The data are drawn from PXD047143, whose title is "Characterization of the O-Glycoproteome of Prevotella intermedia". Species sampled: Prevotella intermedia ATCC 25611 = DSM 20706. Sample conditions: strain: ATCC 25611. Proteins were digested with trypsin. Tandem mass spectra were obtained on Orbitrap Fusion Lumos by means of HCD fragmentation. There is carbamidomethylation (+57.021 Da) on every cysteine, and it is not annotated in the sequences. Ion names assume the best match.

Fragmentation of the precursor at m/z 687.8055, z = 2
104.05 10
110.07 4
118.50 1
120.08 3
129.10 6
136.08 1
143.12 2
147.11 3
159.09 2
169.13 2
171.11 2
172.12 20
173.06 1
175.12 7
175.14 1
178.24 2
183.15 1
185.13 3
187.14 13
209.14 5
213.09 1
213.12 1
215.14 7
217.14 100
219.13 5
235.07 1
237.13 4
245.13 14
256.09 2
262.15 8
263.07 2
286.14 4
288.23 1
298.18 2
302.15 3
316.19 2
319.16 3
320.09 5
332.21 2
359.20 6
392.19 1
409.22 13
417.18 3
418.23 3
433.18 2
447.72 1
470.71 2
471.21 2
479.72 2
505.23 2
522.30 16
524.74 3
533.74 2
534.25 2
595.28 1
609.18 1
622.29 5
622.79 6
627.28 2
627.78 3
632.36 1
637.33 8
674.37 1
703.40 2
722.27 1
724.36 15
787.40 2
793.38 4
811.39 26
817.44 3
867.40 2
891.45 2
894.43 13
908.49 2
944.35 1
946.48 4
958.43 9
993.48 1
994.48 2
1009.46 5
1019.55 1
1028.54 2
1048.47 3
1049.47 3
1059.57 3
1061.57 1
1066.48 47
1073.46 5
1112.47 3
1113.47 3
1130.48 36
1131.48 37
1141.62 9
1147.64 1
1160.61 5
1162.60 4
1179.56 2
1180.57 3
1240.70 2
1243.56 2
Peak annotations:
y1 +R: 175.12
y2 +S: 262.15
y3 +F: 409.22
y4 +I: 522.30
y5 +D: 637.33
y6 +S: 724.36
y7 +S: 811.39
y8 +M(+15.99): 958.43
y8^2+: 479.72
y9 +D: 1073.46
y10 +G: 1130.48
y11 +I: 1243.56
y11^2+: 622.29
b2 +MI: 245.13
b3 +G: 302.15
b4 +D: 417.18
b10: 1113.47
y3-NH3: 392.19
y7-H2O: 793.38
y8-CH4SO: 894.43
y8-CH4SO^2+: 447.72
y8-H2O^2+: 470.71
y9-CH4SO: 1009.46
y10-CH4SO: 1066.48
y10-H2O: 1112.47
y11-CH4SO: 1179.56
a2: 217.14
internal IG-CO: 143.12
internal IG: 171.11
internal GD: 173.06
internal M(+15.99)S: 235.07
internal DM(+15.99): 263.07
internal IGD: 286.14
internal GDM(+15.99): 320.09
internal IGDM(+15.99): 433.18
imm. M: 104.05
imm. F: 120.08
y8-H2O^2+ 13C: 471.21
y11^2+ 13C: 622.79
y10 13C: 1131.48
y11-CH4SO 13C: 1180.57
Match: MIGDM(+15.99)SSDIFSR, secure, 99%
Chemical formula: C56H91N15O21S2
Theoretical neutral mass: 1373.5955 Da
Error: +0.7 ppm
Explained intensity: 71%
Backbone bonds with an ion: 11 of 11
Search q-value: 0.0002
Species: Prevotella intermedia